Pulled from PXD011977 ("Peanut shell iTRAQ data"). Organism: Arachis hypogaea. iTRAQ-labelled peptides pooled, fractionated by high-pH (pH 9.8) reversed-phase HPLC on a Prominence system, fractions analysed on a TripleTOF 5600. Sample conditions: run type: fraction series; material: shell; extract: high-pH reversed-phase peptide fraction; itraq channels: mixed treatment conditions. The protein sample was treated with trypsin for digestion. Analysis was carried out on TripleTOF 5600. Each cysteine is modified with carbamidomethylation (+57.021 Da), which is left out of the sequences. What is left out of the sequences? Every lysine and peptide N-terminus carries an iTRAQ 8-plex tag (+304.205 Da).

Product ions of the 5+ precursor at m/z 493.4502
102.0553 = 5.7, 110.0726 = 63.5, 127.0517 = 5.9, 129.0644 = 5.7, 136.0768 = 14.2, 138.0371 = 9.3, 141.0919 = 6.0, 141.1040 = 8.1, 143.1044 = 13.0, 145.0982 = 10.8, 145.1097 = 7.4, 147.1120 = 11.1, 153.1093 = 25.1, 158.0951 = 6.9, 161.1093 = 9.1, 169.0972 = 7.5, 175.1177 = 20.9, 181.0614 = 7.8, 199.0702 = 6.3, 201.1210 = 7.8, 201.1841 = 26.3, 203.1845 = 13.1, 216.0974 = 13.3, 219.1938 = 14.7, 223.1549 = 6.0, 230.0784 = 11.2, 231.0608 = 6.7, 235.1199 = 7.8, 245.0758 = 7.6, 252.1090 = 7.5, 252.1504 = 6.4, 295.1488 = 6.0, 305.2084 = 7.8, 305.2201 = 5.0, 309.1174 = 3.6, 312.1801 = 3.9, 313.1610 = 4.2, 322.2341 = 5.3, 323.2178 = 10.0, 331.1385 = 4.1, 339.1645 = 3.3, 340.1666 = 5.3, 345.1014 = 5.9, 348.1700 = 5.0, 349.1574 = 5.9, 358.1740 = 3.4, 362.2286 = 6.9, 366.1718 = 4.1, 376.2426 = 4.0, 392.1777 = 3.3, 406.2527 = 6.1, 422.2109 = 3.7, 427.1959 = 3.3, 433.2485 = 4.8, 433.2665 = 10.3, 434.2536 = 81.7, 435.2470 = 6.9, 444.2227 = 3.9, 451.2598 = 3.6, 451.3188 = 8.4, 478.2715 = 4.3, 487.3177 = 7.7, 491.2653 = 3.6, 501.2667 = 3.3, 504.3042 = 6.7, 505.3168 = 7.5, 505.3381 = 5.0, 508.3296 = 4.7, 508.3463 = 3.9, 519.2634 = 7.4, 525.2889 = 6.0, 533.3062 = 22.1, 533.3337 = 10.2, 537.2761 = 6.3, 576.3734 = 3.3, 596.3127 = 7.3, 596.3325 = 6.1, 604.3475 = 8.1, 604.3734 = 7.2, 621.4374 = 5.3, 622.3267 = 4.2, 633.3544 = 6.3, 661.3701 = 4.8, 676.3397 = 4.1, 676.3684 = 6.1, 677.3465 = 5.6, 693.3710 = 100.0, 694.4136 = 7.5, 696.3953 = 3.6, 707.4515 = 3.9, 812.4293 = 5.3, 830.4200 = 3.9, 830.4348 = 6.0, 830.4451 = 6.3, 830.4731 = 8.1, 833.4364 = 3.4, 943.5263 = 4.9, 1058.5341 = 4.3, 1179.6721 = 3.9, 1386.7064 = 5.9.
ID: EVAGGDDESQIDIHPAVNHR (0.90)
Modified residues: only the fixed ones; Formula: C96[13C]7H163N32[15N]O37; Precursor error: +2.2 ppm; Bonds covered: 13 of 19; Precursor neutral mass: 2462.215 Da
Marked peaks: [(102.06, "imm. E"), (110.07, "imm. H"), (158.10, "y(1)-NH3"), (175.12, "y(1)"), (230.08, "int GGD"), (295.15, "y(2)-NH3"), (312.18, "y(2)"), (345.10, "int GGDD"), (406.25, "a(1)"), (422.21, "int AVNH"), (434.25, "b(1)"), (505.34, "a(2)"), (519.26, "int PAVNH"), (525.29, "y(4)"), (533.33, "b(2)"), (576.37, "a(3)"), (596.33, "y(5)"), (661.37, "b(4)"), (676.34, "y(6)-NH3"), (693.37, "y(6)"), (830.43, "y(7)"), (833.44, "b(6)"), (943.53, "y(8)"), (1058.53, "y(9)"), (1386.71, "y(12)")]